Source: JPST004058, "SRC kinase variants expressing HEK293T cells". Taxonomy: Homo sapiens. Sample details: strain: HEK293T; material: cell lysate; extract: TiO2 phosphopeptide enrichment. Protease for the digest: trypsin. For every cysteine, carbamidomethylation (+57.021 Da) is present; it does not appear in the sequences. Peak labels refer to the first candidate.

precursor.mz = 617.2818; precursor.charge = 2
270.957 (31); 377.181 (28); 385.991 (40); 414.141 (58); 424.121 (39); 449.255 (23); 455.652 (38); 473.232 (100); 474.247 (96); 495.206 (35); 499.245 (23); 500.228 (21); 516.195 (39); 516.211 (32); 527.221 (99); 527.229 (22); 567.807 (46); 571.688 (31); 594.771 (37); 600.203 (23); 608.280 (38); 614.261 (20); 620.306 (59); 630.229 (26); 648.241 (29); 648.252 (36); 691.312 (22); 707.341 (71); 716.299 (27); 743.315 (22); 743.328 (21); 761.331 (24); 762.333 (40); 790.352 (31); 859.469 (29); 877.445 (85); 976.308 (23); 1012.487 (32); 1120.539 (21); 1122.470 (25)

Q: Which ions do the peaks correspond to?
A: y4 473.232; y5 +F 620.306; y6 +S 707.341; y8 +GI 877.445; b3 +IY(+79.97)G 414.141; b4 +I 527.229; b5 +S 614.261; b6 +F 761.331; b6-H2O 743.315; p-H2O 2+ 608.280

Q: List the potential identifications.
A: IY(+79.97)GISFPDNK [very high]

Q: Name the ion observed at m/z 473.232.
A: Ion: y4. m/z: 473.232. Corresponds to the last 4 residues (PDNK), charge 1+.

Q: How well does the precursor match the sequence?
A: Error +1.0 ppm vs. calculated m/z 617.2812.

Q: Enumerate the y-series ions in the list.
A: y4, y5, y6 and y8.